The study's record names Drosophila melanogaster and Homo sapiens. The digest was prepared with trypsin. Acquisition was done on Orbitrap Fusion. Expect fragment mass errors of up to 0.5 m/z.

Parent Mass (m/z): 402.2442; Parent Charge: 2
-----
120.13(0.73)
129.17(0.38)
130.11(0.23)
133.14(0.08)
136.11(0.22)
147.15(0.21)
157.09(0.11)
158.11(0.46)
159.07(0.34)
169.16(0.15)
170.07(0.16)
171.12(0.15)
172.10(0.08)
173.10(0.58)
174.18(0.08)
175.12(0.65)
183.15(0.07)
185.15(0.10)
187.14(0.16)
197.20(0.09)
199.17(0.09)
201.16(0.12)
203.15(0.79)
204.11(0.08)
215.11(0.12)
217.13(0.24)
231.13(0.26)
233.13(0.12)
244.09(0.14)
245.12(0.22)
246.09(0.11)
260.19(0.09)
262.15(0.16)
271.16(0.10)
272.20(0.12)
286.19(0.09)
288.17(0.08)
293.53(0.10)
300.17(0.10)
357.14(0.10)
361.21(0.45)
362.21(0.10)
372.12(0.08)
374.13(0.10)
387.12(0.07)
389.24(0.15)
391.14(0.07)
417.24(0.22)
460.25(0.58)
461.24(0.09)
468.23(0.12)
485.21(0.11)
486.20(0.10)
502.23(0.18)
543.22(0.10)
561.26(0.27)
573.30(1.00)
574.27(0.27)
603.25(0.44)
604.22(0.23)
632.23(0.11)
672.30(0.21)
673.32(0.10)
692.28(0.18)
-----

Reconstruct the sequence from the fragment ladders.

The precursor ion (m/z 402.2442, charge 2+) has a neutral mass of 802.474 Da.

y ladder from the C-terminus, baseline water + proton = 19.018:
y1 175.12: +156.10 = R
y2 288.17: +113.05 = L/I
y3 389.24: +101.07 = T
y4 502.23: +112.99 = L/I
y5 573.30: +71.07 = A
y6 672.30: +99.00 = V
Intact peptide (MH+) less the final y ion: 131.18 = M

Peptide match MVAITLR; calc. mass 802.473 Da. The masses do not tell L from I, so that choice is not read from the ladders.

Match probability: 0.99
Fragment annotation:
ion	m/z
y1-H2O	157.09
y1	175.12
a2	203.15
b2	231.13
y2-NH3	271.16
y2	288.17
a4	387.12
y3	389.24
y4	502.23
y5	573.30
y5 isotope	574.27
y6	672.30
y6 isotope	673.32